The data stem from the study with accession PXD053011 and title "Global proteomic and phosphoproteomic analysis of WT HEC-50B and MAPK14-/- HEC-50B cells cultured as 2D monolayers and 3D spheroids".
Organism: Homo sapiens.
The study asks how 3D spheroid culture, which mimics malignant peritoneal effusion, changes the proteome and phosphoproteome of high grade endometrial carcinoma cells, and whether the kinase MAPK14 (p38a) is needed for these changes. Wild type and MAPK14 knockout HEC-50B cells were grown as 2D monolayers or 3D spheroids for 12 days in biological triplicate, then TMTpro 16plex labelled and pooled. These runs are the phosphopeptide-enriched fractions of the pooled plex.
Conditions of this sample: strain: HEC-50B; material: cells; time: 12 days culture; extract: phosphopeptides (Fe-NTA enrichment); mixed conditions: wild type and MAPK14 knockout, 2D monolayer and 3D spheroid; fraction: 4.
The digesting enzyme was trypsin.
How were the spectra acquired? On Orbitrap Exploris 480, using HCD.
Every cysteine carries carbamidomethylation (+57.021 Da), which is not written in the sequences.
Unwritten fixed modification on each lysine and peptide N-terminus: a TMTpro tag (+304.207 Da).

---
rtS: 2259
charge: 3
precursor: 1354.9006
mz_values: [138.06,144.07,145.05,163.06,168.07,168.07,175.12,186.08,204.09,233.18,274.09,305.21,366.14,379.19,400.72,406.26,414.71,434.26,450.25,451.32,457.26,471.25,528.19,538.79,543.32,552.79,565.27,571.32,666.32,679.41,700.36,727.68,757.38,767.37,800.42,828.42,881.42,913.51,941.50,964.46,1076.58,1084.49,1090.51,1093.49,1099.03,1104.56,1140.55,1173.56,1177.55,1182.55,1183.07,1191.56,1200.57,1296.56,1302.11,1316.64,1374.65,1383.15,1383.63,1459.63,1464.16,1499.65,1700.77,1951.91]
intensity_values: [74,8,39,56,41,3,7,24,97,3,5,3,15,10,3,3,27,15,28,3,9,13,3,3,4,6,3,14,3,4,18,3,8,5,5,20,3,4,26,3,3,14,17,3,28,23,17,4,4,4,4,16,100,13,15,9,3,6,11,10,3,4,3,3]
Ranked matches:
1. EHEGAIYPDNTTDFQR with an N-glycan of about 1865 Da, composition not settled, taking the precursor as the M+1 isotope peak: 90%
Peak assignments: 138.06: HexNAc fragment, 144.07: HexNAc fragment, 168.07: HexNAc-2H2O, 175.12: y1, 186.08: HexNAc-H2O, 204.09: HexNAc, 305.21: whole tag, 366.14: HexHexNAc, 379.19: b4(2+), 406.26: a1, 414.71: b5(2+), 434.26: b1, 450.25: y3, 471.25: b6(2+), 528.19: Hex2HexNAc, 543.32: a2, 552.79: b7(2+), 565.27: y4, 571.32: b2, 666.32: y5, 700.36: b3, 757.38: b4, 767.37: y6, 800.42: a5, 828.42: b5, 881.42: y7, 913.51: a6, 941.50: b6, 1093.49: y9, 1099.03: Y0(2+), 1104.56: b7, 1200.57: Y1(2+), 1302.11: Y2(2+), 1316.64: b9, 1383.15: Y3(2+), 1464.16: Y4(2+)